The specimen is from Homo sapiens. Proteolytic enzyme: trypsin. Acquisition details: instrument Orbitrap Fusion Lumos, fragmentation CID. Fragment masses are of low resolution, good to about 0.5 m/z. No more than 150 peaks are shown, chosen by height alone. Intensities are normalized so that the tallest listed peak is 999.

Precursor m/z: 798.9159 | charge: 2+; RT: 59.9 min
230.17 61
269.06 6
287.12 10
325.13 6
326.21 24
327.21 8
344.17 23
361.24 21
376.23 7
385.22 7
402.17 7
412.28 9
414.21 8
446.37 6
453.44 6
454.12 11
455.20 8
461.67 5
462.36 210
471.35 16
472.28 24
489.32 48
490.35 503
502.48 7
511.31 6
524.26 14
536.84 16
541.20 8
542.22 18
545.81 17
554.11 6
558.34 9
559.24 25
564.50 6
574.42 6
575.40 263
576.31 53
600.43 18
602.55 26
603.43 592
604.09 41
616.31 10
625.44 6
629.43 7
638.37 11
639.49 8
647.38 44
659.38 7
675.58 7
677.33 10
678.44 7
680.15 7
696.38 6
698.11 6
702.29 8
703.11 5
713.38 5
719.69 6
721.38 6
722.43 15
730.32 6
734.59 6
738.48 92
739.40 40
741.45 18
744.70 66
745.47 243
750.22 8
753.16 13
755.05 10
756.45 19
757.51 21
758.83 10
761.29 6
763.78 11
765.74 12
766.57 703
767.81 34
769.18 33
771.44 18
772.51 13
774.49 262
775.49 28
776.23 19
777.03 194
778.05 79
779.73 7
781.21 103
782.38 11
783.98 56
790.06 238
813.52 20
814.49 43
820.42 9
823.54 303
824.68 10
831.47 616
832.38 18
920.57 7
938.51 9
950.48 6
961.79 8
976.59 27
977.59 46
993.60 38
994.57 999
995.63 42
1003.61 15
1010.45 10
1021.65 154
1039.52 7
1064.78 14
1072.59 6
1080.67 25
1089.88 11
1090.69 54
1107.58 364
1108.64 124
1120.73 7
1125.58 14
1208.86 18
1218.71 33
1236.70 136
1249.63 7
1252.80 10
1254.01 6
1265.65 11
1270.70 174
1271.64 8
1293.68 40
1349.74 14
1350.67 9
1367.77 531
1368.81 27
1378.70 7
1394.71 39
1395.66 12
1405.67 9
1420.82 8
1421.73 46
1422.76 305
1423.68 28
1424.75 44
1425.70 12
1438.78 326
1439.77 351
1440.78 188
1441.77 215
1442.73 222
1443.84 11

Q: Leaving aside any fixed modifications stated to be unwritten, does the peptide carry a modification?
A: Yes. Modification list: a TMT 6/10/11-plex tag on the N-terminus.

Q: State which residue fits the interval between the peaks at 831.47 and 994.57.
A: Delta = 163.10; match: tyrosine (Y) (residue mass 163.06).

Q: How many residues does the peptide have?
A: 12 amino acid residues.

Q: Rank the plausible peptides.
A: [TMT6plex]-PYIYGPTSQGER (0.99)

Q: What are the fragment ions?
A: 344.17 -> y3-NH3, 361.24 -> y3, 462.36 -> a2, 489.32 -> y4, 490.35 -> b2, 559.24 -> y5-NH3, 575.40 -> a3, 576.31 -> y5, 603.43 -> b3, 738.48 -> a4, 757.51 -> y7-NH3, 766.57 -> b4, 774.49 -> y7, 775.49 -> y7 13C, 790.06 -> precursor-H2O++, 813.52 -> y8-H2O, 814.49 -> y8-NH3, 823.54 -> b5, 824.68 -> b5 13C, 831.47 -> y8, 832.38 -> y8 13C, 976.59 -> y9-H2O, 977.59 -> y9-NH3, 993.60 -> a7, 994.57 -> y9, 995.63 -> y9 13C, 1021.65 -> b7, 1080.67 -> a8, 1090.69 -> b8-H2O, 1107.58 -> y10, 1218.71 -> b9-H2O, 1236.70 -> b9, 1270.70 -> y11, 1271.64 -> y11 13C, 1293.68 -> b10, 1394.71 -> a11, 1422.76 -> b11, 1423.68 -> b11 13C

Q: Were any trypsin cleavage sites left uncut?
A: Zero.

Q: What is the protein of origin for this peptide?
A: General transcription and DNA repair factor IIH helicase/translocase subunit XPB (ERCC3, P19447), residues 578 to 589.

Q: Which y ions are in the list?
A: y3, y4, y5, y7, y8, y9, y10 and y11.

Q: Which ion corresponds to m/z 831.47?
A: The peak at m/z 831.47 is assigned to y8, which represents the last 8 residues (GPTSQGER), charge 1+.